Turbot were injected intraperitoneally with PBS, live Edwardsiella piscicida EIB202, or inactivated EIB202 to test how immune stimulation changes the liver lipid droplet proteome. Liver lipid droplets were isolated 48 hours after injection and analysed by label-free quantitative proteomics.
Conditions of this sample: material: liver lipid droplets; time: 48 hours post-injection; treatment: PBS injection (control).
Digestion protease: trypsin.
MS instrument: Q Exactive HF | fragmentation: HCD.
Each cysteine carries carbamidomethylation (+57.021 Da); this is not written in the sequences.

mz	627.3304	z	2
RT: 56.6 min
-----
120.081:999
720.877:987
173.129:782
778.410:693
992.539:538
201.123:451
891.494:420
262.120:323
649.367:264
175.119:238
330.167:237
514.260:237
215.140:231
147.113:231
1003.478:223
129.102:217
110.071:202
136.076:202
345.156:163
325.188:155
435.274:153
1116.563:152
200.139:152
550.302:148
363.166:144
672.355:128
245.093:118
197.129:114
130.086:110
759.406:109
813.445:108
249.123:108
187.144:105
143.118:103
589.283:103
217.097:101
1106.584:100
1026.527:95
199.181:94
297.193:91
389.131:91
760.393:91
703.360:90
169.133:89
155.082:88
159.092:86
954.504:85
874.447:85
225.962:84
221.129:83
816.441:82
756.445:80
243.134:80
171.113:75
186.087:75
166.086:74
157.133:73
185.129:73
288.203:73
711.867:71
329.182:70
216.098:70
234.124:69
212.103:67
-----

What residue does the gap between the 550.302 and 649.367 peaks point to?
Peak-to-peak difference 99.065; matches valine (V), residue mass 99.068.

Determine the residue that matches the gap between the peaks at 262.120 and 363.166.
Gap of 101.046 observed, consistent with residue mass 101.048 for threonine (T).

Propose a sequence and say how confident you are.
1. FNTLEVDFIR (99%)

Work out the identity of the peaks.
120.081 -> Imm-F | 175.119 -> y1+ | 234.124 -> a2+ | 245.093 -> b2-NH3+ | 262.120 -> b2+ | 288.203 -> y2+ | 325.188 -> y5++ | 329.182 -> internal NTL | 345.156 -> b3-H2O+ | 363.166 -> b3+ | 435.274 -> y3+ | 550.302 -> y4+ | 649.367 -> y5+ | 760.393 -> y6-H2O+ | 778.410 -> y6+ | 891.494 -> y7+ | 992.539 -> y8+ | 1106.584 -> y9+

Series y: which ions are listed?
y1, y2, y3, y4, y5, y6, y7, y8 and y9.

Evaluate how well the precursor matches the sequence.
The calculated m/z is 627.3299, so the error is +0.8 ppm.